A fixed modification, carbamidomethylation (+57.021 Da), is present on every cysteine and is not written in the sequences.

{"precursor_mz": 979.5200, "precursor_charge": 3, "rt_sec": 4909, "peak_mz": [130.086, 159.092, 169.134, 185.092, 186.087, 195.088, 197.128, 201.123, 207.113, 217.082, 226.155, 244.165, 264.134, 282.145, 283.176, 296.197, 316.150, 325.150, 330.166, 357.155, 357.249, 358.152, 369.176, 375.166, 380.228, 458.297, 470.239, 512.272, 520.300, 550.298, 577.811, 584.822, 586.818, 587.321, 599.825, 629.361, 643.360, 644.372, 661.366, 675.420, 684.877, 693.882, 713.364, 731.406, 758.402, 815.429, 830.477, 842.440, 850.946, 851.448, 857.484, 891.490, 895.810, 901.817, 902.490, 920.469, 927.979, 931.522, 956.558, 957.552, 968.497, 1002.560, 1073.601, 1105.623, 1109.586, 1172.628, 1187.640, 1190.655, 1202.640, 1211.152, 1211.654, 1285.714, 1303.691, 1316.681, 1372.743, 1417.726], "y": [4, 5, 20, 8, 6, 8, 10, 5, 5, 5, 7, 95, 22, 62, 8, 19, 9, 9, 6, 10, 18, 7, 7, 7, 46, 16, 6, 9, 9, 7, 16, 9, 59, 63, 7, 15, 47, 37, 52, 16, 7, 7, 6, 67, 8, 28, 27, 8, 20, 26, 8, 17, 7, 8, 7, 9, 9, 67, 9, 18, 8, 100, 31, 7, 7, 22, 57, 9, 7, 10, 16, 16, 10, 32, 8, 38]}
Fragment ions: {"y2 +PK": 244.165, "y3 +L": 357.249, "y4 +T": 458.297, "y5 +W": 644.372, "y6 +S": 731.406, "y7 +V": 830.477, "y8 +T": 931.522, "y9 +A": 1002.560, "y10 +A": 1073.601, "y11 +N": 1187.640, "y12 +E": 1316.681, "y13 +T": 1417.726, "y23++": 1211.152, "b12": 1190.655, "y1-NH3": 130.086, "y2-H2O": 226.155, "y23-NH3++": 1202.640, "b12-NH3++": 587.321, "a2": 207.113, "int PV-CO": 169.134, "int SP": 185.092, "int NA": 186.087, "int PV": 197.128, "int VT": 201.123, "int TD": 217.082, "int SPP-H2O": 264.134, "int SPP": 282.145, "int PGK": 283.176, "int PVV": 296.197, "int VTD": 316.150, "int TDI": 330.166, "int SWT-H2O": 357.155, "int SPPS": 369.176, "int SWT": 375.166, "int PPGK": 380.228, "int PVVTD": 512.272, "imm(W)": 159.092, "y23++ isotope": 1211.654}
Likeliest peptide: FSPPSPPGKPVVTDITENAATVSWTLPK
Reliability: 99%
Modified residues: none | Calculated mass: 2935.5331 Da | Precursor mass error: +1.7 ppm | Backbone bonds with an ion: 14 of 27 | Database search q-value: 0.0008 | Measured neutral mass: 2935.538 Da | Order taken from the database: F1-S5, P6-V12, T13-I15, P27-K28

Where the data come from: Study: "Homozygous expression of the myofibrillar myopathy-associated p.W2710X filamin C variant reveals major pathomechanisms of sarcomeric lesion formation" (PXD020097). In terms of species, the sample is from Mus musculus. Sample details: material: soleus muscle fiber sarcoplasm, laser-microdissected; extract: tryptic digest. Peptides were produced with trypsin as the protease. The peptides were measured on Q Exactive.